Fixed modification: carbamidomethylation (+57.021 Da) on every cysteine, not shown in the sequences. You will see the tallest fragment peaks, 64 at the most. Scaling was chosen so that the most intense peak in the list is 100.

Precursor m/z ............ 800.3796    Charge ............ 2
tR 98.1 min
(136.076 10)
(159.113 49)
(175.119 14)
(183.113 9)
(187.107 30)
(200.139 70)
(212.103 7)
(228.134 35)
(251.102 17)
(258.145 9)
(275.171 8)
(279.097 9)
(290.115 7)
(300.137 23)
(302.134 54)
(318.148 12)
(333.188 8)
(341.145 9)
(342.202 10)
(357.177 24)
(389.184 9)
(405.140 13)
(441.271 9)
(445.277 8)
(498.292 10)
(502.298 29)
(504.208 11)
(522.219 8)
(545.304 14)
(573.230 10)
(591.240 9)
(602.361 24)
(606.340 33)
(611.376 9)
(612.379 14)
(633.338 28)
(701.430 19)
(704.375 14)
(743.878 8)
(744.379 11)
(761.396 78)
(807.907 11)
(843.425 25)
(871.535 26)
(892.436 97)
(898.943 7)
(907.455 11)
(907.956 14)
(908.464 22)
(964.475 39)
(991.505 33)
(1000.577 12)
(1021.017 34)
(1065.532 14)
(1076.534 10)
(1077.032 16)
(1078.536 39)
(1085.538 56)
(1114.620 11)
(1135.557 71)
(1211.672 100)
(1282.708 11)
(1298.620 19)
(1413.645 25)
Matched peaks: [(275.171, "y2 +QK"), (445.277, "y4 +GL"), (502.298, "y5 +G"), (633.338, "y6 +M"), (704.375, "y7 +A"), (761.396, "y8 +G"), (892.436, "y9 +M"), (991.505, "y10 +V"), (1078.536, "y11 +S"), (1135.557, "y12 +G"), (1298.620, "y13 +Y"), (1413.645, "y14 +D"), (187.107, "b2 +SV"), (302.134, "b3 +D"), (522.219, "b5 +YG"), (258.145, "y2-NH3"), (504.208, "b5-H2O"), (591.240, "b6-H2O"), (159.113, "a2"), (228.134, "internal-GGL"), (251.102, "internal-DY-CO"), (279.097, "internal-DY"), (300.137, "internal-SVM-H2O"), (318.148, "internal-SVM"), (136.076, "imm(Y)")]
Candidates:
1) SVDYGSVMGAMGGLQK [99%]
PTMs: none
Molecular formula: C67H110N18O23S2
Calculated mass: 1598.7433 Da
Share of listed intensity explained: 49%
Cleavages seen: 12 of 15
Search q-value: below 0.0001
Order taken from the database: S1-V2, G13-L14, Q15-K16

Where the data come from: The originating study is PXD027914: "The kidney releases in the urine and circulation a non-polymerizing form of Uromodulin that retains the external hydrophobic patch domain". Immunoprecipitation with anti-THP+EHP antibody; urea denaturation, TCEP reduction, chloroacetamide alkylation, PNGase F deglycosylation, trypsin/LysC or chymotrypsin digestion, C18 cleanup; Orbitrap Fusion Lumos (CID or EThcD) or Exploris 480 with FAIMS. Sample conditions: organism: Homo sapiens; method: Orbitrap Fusion Lumos, trypsin digest, EThcD. Proteolytic enzyme: trypsin. The spectra were recorded with HCD fragmentation.